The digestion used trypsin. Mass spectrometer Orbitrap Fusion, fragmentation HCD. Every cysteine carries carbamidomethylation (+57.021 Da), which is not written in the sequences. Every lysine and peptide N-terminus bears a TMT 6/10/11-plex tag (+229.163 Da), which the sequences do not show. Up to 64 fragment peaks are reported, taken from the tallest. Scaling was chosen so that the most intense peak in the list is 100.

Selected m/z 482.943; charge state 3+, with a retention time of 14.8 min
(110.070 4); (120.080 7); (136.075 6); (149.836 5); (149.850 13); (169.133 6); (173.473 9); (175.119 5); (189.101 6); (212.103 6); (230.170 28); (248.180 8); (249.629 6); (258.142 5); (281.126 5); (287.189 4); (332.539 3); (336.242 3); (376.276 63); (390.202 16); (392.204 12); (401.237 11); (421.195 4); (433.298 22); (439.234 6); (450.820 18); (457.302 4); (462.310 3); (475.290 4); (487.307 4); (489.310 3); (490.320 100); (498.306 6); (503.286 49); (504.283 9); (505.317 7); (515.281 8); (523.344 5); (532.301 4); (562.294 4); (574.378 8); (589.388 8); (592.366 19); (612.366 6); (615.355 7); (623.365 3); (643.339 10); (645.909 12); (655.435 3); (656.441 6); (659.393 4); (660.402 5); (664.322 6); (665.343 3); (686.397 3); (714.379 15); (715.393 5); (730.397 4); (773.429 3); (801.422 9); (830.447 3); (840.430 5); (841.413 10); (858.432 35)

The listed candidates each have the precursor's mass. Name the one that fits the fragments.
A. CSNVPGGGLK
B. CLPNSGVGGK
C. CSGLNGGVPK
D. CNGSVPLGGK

It's B: CLPNSGVGGK. b and y ions that find a matching peak: 2 for A, 9 for B, 2 for C and 4 for D.

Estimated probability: 0.99
Assignments: 212.103 -> int PN | 230.170 -> cleaved tag | 376.276 -> y1 | 390.202 -> b1 | 433.298 -> y2 | 475.290 -> a2 | 490.320 -> y3 | 503.286 -> b2 | 589.388 -> y4 | 714.379 -> b4 | 801.422 -> b5 | 840.430 -> b6-H2O | 841.413 -> b6-NH3 | 858.432 -> b6